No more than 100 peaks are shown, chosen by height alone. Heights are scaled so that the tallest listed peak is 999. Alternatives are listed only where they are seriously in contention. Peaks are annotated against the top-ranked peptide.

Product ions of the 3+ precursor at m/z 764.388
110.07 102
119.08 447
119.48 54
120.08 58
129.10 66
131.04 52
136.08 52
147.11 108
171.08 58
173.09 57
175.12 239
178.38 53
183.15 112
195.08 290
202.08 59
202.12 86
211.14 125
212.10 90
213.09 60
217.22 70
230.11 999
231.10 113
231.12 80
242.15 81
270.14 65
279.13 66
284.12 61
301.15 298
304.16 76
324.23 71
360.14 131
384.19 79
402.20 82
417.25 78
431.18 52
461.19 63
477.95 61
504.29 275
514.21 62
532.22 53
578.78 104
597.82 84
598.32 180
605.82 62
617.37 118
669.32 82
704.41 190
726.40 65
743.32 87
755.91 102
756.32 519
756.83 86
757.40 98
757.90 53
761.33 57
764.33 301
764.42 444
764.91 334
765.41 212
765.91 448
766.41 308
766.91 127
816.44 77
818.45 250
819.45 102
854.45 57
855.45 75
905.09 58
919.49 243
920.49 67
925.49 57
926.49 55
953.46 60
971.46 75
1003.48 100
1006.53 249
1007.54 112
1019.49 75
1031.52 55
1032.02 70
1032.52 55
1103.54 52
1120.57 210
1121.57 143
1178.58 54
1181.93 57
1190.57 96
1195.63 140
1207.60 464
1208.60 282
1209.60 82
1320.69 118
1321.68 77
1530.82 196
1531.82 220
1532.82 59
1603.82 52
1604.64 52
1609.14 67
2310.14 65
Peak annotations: y1 +R 175.12, y2 +K(gg) 417.25, y3 +S 504.29, y4 +L 617.37, y5 +S 704.41, y6 +N 818.45, y7 +T 919.49, y8 +S 1006.53, y9 +N 1120.57, y10 +S 1207.60, y11 +L 1320.69, y13 +PL 1530.82, y14^2 +T 816.44, y18^2 1031.52, b2 +TQ 230.11, b3 +A 301.15, b4 +T 402.20, b7 +EET 761.33, b9 +PL 971.46, y9-NH3 1103.54, y10-NH3 1190.57, y13-NH3^2 757.40, b2-H2O 212.10, b2-NH3 213.09, b3-NH3 284.12, b4-H2O 384.19, b5-NH3 514.21, b7-H2O 743.32, b9-H2O 953.46, a2 202.12, internal AT 173.09, internal PL-CO 183.15, internal SN 202.08, internal PL 211.14, internal TE 231.10, internal PLL 324.23, internal TEE 360.14, internal ATEE 431.18, internal TEET 461.19, b2 13C 231.12, y13-NH3^2 13C 757.90, y6 13C 819.45, y7 13C 920.49, y8 13C 1007.54, y18^2 13C 1032.02, y18^2 13C2 1032.52, y9 13C 1121.57, y10 13C 1208.60, y10 13C2 1209.60, y13 13C 1531.82, y13 13C2 1532.82
Plausible peptides:
* TQATEETPLLSNSTNSLSK(gg)R - very strong, 99%
Modifications: a diglycine remnant of ubiquitin on K19 | Molecular formula: C93H159N29O38 | Monoisotopic mass: 2290.1401 Da | Source protein: Vacuolar amino acid transporter 3 (A0A0F7SSQ0) | Species: Phaffia rhodozyma | Order not fixed by the main ion series: T1-Q2, P8-L9

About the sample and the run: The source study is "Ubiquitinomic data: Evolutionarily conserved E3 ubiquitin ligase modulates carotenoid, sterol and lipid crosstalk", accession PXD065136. Sample: Phaffia rhodozyma. Recorded for this sample: strain: CBS 6938; material: cells; time: 12 h culture; extract: K-ε-GG ubiquitin remnant peptide enrichment. Protease: trypsin. These are HCD spectra acquired on Q Exactive HF-X.